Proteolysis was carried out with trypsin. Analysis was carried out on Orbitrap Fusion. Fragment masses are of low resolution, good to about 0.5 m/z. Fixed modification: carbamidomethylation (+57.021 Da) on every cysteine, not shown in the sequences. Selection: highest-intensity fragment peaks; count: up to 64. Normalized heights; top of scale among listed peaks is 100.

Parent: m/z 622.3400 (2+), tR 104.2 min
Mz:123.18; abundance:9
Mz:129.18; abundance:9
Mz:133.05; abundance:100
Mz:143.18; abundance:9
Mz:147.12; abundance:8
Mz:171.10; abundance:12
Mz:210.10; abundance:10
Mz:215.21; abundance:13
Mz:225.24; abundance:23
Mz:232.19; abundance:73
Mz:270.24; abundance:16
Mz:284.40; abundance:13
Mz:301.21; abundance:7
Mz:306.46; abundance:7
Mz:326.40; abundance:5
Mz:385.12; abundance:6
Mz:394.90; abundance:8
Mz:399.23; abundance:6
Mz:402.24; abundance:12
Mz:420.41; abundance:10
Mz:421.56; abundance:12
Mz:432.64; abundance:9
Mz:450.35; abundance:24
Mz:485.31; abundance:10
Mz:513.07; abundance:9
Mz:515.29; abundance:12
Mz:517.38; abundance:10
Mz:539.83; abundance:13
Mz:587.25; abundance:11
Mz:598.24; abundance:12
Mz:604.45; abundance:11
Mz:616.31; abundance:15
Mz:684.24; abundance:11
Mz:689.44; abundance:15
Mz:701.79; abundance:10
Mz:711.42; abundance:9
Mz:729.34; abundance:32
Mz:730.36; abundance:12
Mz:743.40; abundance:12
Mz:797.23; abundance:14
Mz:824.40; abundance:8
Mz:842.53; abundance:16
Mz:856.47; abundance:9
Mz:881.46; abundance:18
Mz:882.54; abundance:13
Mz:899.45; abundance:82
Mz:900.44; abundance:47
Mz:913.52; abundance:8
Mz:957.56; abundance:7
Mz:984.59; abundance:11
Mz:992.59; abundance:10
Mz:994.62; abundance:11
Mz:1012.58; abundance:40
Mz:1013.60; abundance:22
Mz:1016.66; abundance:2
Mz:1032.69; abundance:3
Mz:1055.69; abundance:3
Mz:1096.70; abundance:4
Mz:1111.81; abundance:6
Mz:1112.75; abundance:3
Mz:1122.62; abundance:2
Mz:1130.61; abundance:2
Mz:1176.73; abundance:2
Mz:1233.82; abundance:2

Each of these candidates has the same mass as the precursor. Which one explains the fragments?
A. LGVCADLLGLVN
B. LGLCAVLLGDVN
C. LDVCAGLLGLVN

Option A: LGVCADLLGLVN. How many b and y ions match? 14 for A, 10 for B and 11 for C.

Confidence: 99%
Fragment assignments: 133.05 = y1 | 899.45 = b9 | 232.19 = y2 | 900.44 = b9 iso1 | 1012.58 = b10 | 729.34 = b7 | 1013.60 = b10 iso1 | 881.46 = b9-H2O | 270.24 = b3 | 842.53 = b8 | 616.31 = b6 | 882.54 = b9-H2O iso1 | 515.29 = y5 | 171.10 = b2 | 730.36 = b7 iso1 | 743.40 = y7 | 402.24 = y4 | 598.24 = b6-H2O | 994.62 = b10-H2O | 984.59 = a10 | 711.42 = b7-H2O | 143.18 = a2 | 824.40 = b8-H2O | 957.56 = y9-NH3 | 1111.81 = b11 | 385.12 = y4-NH3 | 1112.75 = b11 iso1 | 1055.69 = y10-H2O | 1130.61 = y11